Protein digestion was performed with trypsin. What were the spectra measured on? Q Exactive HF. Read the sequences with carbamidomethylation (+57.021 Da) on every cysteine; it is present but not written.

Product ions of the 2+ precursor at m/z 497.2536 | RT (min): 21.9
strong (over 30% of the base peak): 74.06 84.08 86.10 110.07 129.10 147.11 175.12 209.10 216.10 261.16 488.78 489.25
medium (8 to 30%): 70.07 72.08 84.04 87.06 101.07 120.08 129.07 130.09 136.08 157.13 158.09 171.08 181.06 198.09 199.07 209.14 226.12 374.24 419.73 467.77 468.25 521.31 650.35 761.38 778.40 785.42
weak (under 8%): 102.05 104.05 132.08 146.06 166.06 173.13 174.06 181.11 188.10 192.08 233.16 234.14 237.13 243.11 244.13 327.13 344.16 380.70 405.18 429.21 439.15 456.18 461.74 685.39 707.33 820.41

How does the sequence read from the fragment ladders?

Neutral mass 992.493 Da (precursor m/z 497.2536, 2+).

With water plus a proton (19.018) as the starting point, the y ladder from the C-terminus reads:
y1 147.11: +128.09 = K
y2 261.16: +114.05 = N
y3 374.24: +113.08 = L/I
y4 521.31: +147.07 = F
y5 650.35: +129.04 = E
y6 778.40: +128.05 = Q
MH+ - last y ion: 215.10 = possibly N + T, or Q + S

Starting from a proton (1.007), the b series reads from the N-terminus:
b2 216.10: +215.09 = possibly N + T, or Q + S
b3 344.16: +128.06 = Q

Together the steps give (215.09 Da)QEFLNK, with each open stretch written as its mass. Any L could be I.

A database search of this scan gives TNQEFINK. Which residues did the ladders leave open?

215.09 Da is TN, whose residues add up to 215.091.
The peptide's calculated mass is 992.493 Da.

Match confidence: 99%
Annotated peaks: 129.10 is y1-H2O | 86.10 is immonium L/I | 261.16 is y2 | 84.08 is immonium K-NH3 | 147.11 is y1 | 74.06 is a1 | 216.10 is b2 | 101.07 is immonium Q | 120.08 is immonium F | 650.35 is y5 | 130.09 is y1-NH3 | 84.04 is immonium E-H2O | 521.31 is y4 | 199.07 is b2-NH3 | 778.40 is y6 | 374.24 is y3 | 761.38 is y6-NH3 | 87.06 is immonium N | 198.09 is b2-H2O | 405.18 is QEF internal | 327.13 is b3-NH3 | 344.16 is b3 | 380.70 is y6-H2O²⁺ | 244.13 is y2-NH3 | 188.10 is a2 | 102.05 is immonium E | 243.11 is NQ internal